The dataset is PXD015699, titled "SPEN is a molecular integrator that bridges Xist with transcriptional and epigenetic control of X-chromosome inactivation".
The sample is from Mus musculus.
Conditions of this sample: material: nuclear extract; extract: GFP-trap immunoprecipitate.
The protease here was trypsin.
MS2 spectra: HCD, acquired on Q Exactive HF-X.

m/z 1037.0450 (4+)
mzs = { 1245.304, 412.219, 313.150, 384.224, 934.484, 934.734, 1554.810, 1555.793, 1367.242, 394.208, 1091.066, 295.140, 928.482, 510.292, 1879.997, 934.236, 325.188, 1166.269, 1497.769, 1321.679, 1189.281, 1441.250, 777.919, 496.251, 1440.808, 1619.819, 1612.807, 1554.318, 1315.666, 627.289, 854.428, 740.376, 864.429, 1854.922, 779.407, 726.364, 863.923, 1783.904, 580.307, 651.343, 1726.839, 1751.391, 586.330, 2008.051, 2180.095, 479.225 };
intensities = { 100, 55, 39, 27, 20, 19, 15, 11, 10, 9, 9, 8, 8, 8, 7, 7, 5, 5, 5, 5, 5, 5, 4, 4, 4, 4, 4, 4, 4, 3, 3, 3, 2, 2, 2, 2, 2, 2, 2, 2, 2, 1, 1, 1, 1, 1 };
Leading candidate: SPQVPAAQQMLNFPEKNKEKPIDLQNFGLRTDIYSK
Posterior probability: 0.90
Molecular formula: C185H294N50O56S
Monoisotopic mass: 4144.1415 Da
Protein: SWI/SNF complex subunit SMARCC1 (Smarcc1, P97496)
Position in protein: 572-607
Order not shown by the fragments: S1-Q3, P5-A6, N12-F13, P14-E19, P21-D23, L24-R30, T31-D32, I33-K36
Identified fragments:
510.292	y4
726.364	y6
1554.810	y13
777.919	y13++
1879.997	y16
2008.051	y17
1367.242	y23++
1497.769	y25++
1554.318	y26++
1619.819	y27++
1189.281	y30+++
1245.304	y32+++
313.150	b3
412.219	b4
580.307	b6
651.343	b7
779.407	b8
295.140	b3-H2O
394.208	b4-H2O
384.224	a4
325.188	int. PQV
496.251	int. PAAQQ
627.289	int. PAAQQM